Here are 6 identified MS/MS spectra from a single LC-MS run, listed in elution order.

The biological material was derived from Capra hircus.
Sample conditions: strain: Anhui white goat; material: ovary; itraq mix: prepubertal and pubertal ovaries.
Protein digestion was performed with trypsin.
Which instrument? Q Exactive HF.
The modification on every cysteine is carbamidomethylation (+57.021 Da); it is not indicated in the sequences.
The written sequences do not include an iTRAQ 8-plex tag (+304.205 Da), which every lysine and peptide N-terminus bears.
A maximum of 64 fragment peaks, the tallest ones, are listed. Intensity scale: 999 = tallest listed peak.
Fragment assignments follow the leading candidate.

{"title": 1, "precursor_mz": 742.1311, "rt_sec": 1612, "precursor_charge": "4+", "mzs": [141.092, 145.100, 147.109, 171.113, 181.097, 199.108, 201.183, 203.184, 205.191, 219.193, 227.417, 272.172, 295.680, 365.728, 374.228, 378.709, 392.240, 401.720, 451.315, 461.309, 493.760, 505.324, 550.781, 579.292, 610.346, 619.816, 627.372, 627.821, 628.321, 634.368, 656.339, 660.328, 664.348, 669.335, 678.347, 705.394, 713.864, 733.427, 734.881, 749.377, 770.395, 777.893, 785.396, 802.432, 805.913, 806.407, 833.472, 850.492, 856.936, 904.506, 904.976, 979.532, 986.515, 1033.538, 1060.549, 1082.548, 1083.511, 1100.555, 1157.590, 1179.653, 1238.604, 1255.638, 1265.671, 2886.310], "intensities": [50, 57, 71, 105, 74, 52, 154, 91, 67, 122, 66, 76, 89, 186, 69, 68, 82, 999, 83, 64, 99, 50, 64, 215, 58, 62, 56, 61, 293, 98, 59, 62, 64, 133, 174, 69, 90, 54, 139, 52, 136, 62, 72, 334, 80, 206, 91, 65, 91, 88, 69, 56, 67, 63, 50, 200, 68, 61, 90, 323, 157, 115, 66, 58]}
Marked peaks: int. PT-CO = 171.11, int. PT-H2O = 181.10, int. PT = 199.11, y2 = 272.17, b2^2 = 295.68, y6^2 = 378.71, b4^2 = 401.72, b1 = 461.31, b6^2 = 493.76, b8^2 = 550.78, b9^2 = 579.29, y5-NH3 = 610.35, y11-NH3^2 = 619.82, y5 = 627.37, b10^2 = 627.82, y11^2 = 628.32, b11-H2O^2 = 669.34, b11^2 = 678.35, b12^2 = 713.86, y14^2 = 734.88, b13^2 = 749.38, y15^2 = 770.40, b14^2 = 777.89, b4-NH3 = 785.40, b4 = 802.43, y16^2 = 805.91, b15^2 = 806.41, y18^2 = 904.98, b6 = 986.52, y23^2 = 1082.55, b8 = 1100.56, b9 = 1157.59, y11-NH3 = 1238.60, y11 = 1255.64
Ranked matches:
1. REPDPSGGGPTAAGGVPTATEEAQRPR	99%
Chemical formula: C116[13C]7H201N40[15N]O44
Bonds covered: 16 of 26
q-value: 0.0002
Protein: MTSS I-BAR domain containing 1 (MTSS1, A0A8C2PJZ0)
Residues: 440-466

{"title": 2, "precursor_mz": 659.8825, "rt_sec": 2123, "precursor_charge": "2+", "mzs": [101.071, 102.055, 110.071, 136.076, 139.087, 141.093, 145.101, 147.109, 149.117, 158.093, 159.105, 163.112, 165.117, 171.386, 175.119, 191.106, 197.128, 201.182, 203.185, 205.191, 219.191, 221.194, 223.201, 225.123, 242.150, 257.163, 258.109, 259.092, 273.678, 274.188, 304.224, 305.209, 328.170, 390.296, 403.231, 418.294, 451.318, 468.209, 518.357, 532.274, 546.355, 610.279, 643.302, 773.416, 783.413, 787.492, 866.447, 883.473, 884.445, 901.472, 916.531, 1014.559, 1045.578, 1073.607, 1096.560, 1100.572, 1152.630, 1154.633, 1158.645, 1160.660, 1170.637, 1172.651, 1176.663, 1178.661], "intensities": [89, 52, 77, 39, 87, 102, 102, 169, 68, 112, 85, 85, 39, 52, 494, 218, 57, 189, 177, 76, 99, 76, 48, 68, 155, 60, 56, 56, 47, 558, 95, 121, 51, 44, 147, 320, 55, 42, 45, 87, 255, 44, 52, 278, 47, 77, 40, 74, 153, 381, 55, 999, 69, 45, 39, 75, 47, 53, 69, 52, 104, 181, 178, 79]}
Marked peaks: imm. Q = 101.07, imm. E = 102.06, y1-NH3 = 158.09, y1 = 175.12, int. QL = 242.15, y2-NH3 = 257.16, int. QE = 258.11, int. EE = 259.09, y2 = 274.19, a1 = 390.30, y3 = 403.23, b1 = 418.29, a2 = 518.36, y4 = 532.27, b2 = 546.36, y5-NH3 = 643.30, y6 = 773.42, b4 = 787.49, y7-H2O = 883.47, y7-NH3 = 884.45, y7 = 901.47, b5 = 916.53, b6 = 1045.58
Ranked matches:
1. LQLQEEVR	99%
Chemical formula: C50[13C]7H99N16[15N]O18
Bonds covered: 6 of 7
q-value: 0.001

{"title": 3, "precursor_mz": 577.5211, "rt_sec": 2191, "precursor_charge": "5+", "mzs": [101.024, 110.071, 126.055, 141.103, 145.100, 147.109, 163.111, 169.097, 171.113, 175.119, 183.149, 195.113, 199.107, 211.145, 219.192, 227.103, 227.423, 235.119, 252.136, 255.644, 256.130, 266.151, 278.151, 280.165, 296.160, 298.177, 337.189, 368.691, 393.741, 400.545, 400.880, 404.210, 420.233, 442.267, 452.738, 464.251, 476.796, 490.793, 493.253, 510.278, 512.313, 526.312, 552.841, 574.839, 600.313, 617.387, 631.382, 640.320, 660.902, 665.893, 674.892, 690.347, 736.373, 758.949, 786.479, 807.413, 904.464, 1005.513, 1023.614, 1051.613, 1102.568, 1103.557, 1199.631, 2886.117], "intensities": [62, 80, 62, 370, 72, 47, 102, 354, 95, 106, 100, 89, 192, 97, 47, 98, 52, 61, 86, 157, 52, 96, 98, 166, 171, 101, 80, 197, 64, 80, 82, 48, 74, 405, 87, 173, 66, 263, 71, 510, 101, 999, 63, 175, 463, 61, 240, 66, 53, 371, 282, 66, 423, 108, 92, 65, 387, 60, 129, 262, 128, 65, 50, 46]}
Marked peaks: imm. H = 110.07, int. PA-CO = 141.10, int. PA = 169.10, int. PT-CO = 171.11, y1 = 175.12, int. PL-CO = 183.15, int. PP = 195.11, int. PT = 199.11, int. PL = 211.15, int. PE = 227.10, int. PH = 235.12, y4^2 = 255.64, int. SPA = 256.13, int. PPA = 266.15, int. PPT-H2O = 278.15, b2-NH3^2 = 280.17, int. PPT = 296.16, int. PLS = 298.18, int. PAPA = 337.19, y6^2 = 368.69, b4^2 = 393.74, y11^3 = 400.55, y11^3 13C = 400.88, y7^2 = 404.21, b1 = 420.23, b5^2 = 442.27, y8^2 = 452.74, int. PAPPT = 464.25, b6^2 = 490.79, y4-NH3 = 493.25, y4 = 510.28, b7^2 = 526.31, b8^2 = 574.84, y11^2 = 600.31, b9^2 = 631.38, b10-H2O^2 = 665.89, b10^2 = 674.89, y6 = 736.37, b12^2 = 758.95, b4 = 786.48, y7 = 807.41, y8 = 904.46, y9 = 1005.51, b7 = 1051.61, y10 = 1102.57, y11 = 1199.63
Ranked matches:
1. DRPLPPAPLSPAPAPPTPAPEPHTR	99%
Chemical formula: C124[13C]7H207N36[15N]O36
Bonds covered: 17 of 24
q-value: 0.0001

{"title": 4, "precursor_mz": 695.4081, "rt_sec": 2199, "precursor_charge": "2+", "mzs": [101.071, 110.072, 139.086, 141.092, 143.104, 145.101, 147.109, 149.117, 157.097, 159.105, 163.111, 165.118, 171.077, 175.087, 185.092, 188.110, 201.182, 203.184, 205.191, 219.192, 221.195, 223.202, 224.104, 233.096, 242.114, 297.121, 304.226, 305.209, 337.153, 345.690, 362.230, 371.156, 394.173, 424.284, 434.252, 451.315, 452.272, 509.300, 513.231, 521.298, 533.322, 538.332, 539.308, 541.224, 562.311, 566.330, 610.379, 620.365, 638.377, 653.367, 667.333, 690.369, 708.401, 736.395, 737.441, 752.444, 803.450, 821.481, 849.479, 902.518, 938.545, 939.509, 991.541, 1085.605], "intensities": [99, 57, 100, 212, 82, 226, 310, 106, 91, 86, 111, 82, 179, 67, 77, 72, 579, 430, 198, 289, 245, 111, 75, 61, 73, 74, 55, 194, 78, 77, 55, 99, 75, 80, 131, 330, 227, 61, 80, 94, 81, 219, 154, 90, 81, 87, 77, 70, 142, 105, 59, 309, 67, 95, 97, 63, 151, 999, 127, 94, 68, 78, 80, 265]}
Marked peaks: tag ion = 305.21, a1 = 424.28, y1 = 451.32, b1 = 452.27, b2-H2O = 521.30, b2 = 539.31, y2 = 566.33, a3 = 610.38, b3-H2O = 620.37, b3 = 638.38, y3 = 653.37, b4 = 737.44, y4 = 752.44, y6 = 938.55, b6 = 939.51
Ranked matches:
1. FSVVSDK	95%
Chemical formula: C49[13C]14H104N14[15N]2O18
Bonds covered: 6 of 6
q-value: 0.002

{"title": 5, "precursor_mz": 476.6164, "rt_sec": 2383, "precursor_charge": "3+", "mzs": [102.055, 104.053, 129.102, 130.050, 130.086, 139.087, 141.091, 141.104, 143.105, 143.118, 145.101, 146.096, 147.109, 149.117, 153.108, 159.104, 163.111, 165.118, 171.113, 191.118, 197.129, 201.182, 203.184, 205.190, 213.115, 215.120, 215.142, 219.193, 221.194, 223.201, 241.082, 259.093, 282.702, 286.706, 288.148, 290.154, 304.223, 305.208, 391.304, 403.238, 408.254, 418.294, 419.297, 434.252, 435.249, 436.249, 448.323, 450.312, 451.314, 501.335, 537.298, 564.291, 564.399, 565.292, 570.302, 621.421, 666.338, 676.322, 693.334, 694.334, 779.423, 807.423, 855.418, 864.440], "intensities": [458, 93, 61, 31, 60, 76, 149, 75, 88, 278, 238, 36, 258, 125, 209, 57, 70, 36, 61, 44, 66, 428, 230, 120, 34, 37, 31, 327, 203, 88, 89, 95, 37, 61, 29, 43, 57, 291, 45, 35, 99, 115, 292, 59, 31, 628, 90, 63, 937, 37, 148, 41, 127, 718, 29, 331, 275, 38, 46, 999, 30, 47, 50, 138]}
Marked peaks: imm. E = 102.06, imm. M = 104.05, int. IG-CO = 143.12, int. IG = 171.11, int. EE-H2O = 241.08, int. EE = 259.09, y2^2 = 282.70, tag ion = 305.21, a1 = 408.25, b1 = 436.25, y1 = 451.31, a2 = 537.30, y2 = 564.40, b2 = 565.29, y3 = 621.42, a3 = 666.34, b3-H2O = 676.32, b3 = 694.33, a4 = 779.42, b4 = 807.42, b5 = 864.44
Ranked matches:
1. MEEIGLK	99%
Chemical formula: C49[13C]14H110N14[15N]2O18S
Bonds covered: 6 of 6
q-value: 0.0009

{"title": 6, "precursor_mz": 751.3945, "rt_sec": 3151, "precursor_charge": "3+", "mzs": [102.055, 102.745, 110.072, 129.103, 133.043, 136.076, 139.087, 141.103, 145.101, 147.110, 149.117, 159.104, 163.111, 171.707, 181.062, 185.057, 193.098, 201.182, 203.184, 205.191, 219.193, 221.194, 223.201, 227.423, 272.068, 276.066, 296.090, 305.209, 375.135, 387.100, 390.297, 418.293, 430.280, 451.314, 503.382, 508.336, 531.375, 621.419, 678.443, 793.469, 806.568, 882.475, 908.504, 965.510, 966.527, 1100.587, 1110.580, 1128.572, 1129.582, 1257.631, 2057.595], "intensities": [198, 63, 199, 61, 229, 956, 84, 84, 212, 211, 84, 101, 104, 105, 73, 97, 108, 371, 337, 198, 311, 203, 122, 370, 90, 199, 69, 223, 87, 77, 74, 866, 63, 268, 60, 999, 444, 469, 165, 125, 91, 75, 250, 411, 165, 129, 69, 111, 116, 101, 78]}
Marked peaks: imm. E = 102.06, imm. C(cam) = 133.04, imm. Y = 136.08, tag ion = 305.21, a1 = 390.30, b1 = 418.29, y1 = 451.31, a2 = 503.38, y2 = 508.34, b2 = 531.38, y3 = 621.42, b3 = 678.44, b4 = 793.47, b5 = 908.50, b6 = 965.51, a7 = 1100.59, b7 = 1128.57, b7 13C = 1129.58, b8 = 1257.63
Ranked matches:
1. LLFDDGYECDVLGK	99%
Chemical formula: C87[13C]14H158N22[15N]2O31S
Bonds covered: 11 of 13
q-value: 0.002
Protein: TP53-binding protein 1 (TP53BP1, A0A452E2Y2)
Residues: 1511-1524